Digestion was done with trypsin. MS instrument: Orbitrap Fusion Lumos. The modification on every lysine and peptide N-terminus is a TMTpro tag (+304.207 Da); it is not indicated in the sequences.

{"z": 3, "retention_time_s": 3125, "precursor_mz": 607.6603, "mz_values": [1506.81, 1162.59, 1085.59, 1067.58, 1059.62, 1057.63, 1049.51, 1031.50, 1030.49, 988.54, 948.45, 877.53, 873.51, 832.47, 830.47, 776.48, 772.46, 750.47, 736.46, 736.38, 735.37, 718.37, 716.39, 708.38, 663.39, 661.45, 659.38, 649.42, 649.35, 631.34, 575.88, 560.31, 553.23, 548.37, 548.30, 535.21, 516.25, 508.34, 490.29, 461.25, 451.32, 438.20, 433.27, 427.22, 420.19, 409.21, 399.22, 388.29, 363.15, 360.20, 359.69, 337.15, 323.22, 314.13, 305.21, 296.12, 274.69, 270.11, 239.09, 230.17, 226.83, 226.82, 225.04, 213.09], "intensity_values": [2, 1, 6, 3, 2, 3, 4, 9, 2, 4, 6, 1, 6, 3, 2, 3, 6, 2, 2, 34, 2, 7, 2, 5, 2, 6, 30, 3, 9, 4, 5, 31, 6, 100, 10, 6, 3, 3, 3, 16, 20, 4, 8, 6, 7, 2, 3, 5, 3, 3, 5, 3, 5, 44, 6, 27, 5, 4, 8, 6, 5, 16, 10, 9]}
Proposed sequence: QDTSPDTLVVTANR
Estimated confidence: 0.99
Chemical formula: C70[13C]7H130N20[15N]2O28
Precursor error: -0.5 ppm
Intensity explained: 50%
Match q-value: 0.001
Annotated peaks:
  296.12 int PDT-H2O
  305.21 whole tag
  314.13 int PDT
  360.20 y3
  427.22 int PDTL
  433.27 b1
  461.25 y4
  548.30 b2
  560.31 y5
  631.34 b3-H2O
  649.35 b3
  659.38 y6
  708.38 a4
  718.37 b4-H2O
  736.38 b4
  772.46 y7
  873.51 y8
  948.45 b6
  988.54 y9
  1031.50 b7-H2O
  1049.51 b7
  1067.58 y10-H2O
  1085.59 y10
  1162.59 b8